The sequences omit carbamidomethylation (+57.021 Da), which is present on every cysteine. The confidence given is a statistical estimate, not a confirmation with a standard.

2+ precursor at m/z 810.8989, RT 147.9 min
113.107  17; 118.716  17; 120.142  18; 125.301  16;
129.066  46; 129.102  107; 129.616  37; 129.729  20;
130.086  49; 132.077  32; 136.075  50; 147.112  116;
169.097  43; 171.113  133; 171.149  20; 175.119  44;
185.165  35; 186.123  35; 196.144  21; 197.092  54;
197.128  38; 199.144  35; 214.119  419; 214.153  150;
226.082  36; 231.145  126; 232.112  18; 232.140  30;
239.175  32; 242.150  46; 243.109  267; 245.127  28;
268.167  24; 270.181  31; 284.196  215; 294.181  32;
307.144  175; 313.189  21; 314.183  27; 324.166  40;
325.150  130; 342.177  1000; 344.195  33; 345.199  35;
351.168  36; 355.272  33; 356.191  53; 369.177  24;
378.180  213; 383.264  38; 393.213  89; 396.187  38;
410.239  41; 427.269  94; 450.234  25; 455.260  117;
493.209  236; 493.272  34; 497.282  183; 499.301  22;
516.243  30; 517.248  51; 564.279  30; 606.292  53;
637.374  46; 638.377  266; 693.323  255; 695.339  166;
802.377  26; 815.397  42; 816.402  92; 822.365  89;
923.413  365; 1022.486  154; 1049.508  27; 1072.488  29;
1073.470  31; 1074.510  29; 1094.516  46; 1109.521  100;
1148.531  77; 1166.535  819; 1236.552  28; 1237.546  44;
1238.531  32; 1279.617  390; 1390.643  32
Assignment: VNQIGSVTESIDACK
Match probability: 0.99
Chemical formula: C66H113N19O26S
Calculated monoisotopic mass: 1619.7825 Da
Matched intensity: 70%
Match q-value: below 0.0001
Source protein: Enolase (TRIADDRAFT_37880, B3RZY5)
Residues: 349-363
Neutral mass: 1619.783 Da
Interpreted peaks: 129.102 is y1-H2O | 130.086 is y1-NH3 | 147.112 is y1 | 171.113 is int IG | 186.123 is a2 | 197.092 is b2-NH3 | 214.119 is b2 | 214.153 is int QI-CO | 242.150 is int QI | 243.109 is int NQ | 307.144 is y2 | 314.183 is a3 | 324.166 is b3-H2O | 325.150 is b3-NH3 | 342.177 is b3 | 356.191 is int NQI | 378.180 is y3 | 427.269 is a4 | 455.260 is b4 | 493.209 is y4 | 606.292 is y5 | 693.323 is y6 | 695.339 is y13-H2O(2+) | 802.377 is precursor-NH3(2+) | 822.365 is y7 | 923.413 is y8 | 1022.486 is y9 | 1109.521 is y10 | 1148.531 is y11-H2O | 1166.535 is y11 | 1279.617 is y12 | 1390.643 is y13-NH3

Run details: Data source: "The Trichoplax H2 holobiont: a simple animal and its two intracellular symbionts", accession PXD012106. The origin of the sample is Trichoplax sp. H2. Sample conditions: material: whole animals. Proteolysis was carried out with trypsin. Note that the data were acquired on Q Exactive with HCD fragmentation.